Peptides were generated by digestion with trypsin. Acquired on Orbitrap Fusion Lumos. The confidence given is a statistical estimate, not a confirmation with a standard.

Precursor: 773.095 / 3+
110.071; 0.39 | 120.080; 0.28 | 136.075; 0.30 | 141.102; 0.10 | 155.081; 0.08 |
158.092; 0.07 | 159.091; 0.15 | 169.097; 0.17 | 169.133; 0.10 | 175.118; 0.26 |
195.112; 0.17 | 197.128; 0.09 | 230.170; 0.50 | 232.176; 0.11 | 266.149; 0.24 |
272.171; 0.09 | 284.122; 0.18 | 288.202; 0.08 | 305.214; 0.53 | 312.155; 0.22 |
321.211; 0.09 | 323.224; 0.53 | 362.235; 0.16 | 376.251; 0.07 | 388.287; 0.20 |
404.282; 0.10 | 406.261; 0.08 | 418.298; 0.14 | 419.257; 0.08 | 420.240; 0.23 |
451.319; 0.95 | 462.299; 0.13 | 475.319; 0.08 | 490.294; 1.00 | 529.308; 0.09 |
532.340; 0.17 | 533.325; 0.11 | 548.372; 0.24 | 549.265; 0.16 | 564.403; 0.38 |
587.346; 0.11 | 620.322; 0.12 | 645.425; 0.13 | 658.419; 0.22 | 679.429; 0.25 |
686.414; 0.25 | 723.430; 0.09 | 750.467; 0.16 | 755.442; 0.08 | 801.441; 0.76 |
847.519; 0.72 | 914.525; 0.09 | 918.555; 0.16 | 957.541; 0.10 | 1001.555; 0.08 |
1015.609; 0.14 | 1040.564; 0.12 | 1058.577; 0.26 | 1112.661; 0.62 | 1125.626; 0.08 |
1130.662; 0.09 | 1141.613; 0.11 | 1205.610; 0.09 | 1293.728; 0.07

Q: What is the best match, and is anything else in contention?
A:
* [TMTpro]-GQPVDLSGM[Oxidation]PPAPADLK[TMTpro] (very strong, 99%)

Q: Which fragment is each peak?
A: 451.319 is y(1)+; 564.403 is y(2)+; 679.429 is y(3)+; 750.467 is y(4)+; 847.519 is y(5)+; 918.555 is y(6)+; 1015.609 is y(7)+; 1112.661 is y(8)+; 362.235 is b(1)+; 490.294 is b(2)+; 587.346 is b(3)+; 686.414 is b(4)+; 801.441 is b(5)+; 914.525 is b(6)+; 1001.555 is b(7)+; 1058.577 is b(8)+; 1205.610 is b(9)+; 1040.564 is b(8)-H2O+; 1141.613 is b(9)-CH4SO+; 462.299 is a(2)+; 658.419 is a(4)+; 141.102 is int PA-CO; 169.097 is int PA; 169.133 is int PV-CO; 195.112 is int PP; 197.128 is int PV; 266.149 is int PPA; 284.122 is int PAD; 312.155 is int PVD; 549.265 is int PPAPAD; 305.214 is cleaved tag

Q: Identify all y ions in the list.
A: y1, y2, y3, y4, y5, y6, y7 and y8.

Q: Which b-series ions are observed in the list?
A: b1, b2, b3, b4, b5, b6, b7, b8 and b9.

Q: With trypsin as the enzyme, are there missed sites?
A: None.

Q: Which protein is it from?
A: Coiled-coil and C2 domain-containing protein 1B (Cc2d1b, Q8BRN9), residues 323 to 339.